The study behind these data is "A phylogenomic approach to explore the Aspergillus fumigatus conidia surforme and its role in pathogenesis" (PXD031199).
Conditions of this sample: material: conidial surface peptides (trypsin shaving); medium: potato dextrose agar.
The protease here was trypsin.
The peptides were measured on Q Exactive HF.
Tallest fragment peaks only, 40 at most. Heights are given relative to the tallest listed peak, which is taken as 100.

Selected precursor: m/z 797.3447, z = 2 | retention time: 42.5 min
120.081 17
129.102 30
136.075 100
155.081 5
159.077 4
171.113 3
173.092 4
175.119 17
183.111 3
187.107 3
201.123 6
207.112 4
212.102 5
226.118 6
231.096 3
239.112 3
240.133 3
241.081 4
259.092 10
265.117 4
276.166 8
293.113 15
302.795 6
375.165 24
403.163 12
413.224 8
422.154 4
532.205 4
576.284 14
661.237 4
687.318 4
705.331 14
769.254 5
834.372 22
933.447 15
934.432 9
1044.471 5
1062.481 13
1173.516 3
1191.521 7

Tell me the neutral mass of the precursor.
The expression (m/z − 1.00728) × 2 evaluates to 1592.675 Da.

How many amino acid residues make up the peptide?
13 residues.

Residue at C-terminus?
R = arginine.

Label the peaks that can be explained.
136.075	immonium Y
375.165	a4
834.372	y6
175.119	y1
293.113	int(YE)
933.447	y7
705.331	y5
576.284	y4
1062.481	y8
403.163	b4
259.092	int(EE)
413.224	y3
276.166	y2
1191.521	y9
212.102	a3
1044.471	y8-H2O
241.081	int(EE-H2O)
265.117	int(YE-CO)
532.205	b5
687.318	y5-H2O
422.154	int(YEE)
661.237	b6
231.096	int(EE-CO)
239.112	int(HT)
1173.516	y9-H2O

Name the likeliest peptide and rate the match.
(pyro)-QGAYEEVEEYHTR [0.99]

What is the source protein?
NIMA-interacting protein TinC (CNMCM8927_006901, A0AAN6BQL2, Aspergillus lentulus), residues 847 to 859 (not unique: other genes encoding it, 2).

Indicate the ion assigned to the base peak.
m/z: 136.075 | Ion: immonium Y | Description: the immonium ion of tyrosine

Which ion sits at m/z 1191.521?
mz=1191.521; ion=y9; description=the last 9 residues (EEVEEYHTR), charge 1+